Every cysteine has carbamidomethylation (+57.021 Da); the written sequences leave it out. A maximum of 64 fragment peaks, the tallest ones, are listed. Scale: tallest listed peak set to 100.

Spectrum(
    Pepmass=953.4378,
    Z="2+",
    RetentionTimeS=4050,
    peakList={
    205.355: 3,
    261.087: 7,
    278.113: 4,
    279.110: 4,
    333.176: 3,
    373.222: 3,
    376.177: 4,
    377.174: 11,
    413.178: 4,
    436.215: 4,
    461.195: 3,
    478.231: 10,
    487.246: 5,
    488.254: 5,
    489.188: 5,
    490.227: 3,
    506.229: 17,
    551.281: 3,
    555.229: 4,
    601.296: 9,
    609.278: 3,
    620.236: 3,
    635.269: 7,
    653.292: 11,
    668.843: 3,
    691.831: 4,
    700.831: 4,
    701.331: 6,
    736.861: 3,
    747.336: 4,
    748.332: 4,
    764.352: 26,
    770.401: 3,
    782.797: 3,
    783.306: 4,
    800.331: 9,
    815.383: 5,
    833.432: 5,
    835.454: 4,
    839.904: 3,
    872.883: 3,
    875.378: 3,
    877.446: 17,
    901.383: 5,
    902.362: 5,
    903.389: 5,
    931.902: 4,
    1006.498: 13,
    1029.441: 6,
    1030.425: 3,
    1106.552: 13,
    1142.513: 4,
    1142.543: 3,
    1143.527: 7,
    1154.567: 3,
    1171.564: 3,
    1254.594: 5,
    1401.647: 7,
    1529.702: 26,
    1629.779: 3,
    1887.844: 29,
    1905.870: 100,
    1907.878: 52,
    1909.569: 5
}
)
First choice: YNVEFM(ox)TQIYNDQPK
P(correct): 99%
Formula: C85H124N20O28S
Precursor mass error: -0.2 ppm
Matched intensity: 54%
Backbone bonds with an ion: 10 of 14
Measured neutral mass: 1904.861 Da
Fragment ions: {"b2-17": 261.087, "b2": 278.113, "a4": 478.231, "y4": 487.246, "internal NVEF": 490.227, "b4": 506.229, "y5": 601.296, "b5": 653.292, "y11-18(2+)": 691.831, "y11(2+)": 700.831, "y11(2+)+i": 701.331, "y6-17": 747.336, "y6": 764.352, "b6-17": 783.306, "b6": 800.331, "y7": 877.446, "b7": 901.383, "b8": 1029.441, "y9": 1106.552, "b9": 1142.513, "y12": 1529.702, "prec": 1905.870}

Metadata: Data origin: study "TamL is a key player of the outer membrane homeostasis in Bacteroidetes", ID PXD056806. Organism: Flavobacterium johnsoniae. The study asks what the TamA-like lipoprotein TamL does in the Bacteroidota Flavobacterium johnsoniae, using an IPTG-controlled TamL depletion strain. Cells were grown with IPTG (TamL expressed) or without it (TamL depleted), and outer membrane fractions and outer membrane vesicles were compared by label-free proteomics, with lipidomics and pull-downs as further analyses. Conditions of this sample: medium: CYE medium. The enzyme used for digestion was trypsin. Source instrument: timsTOF Pro.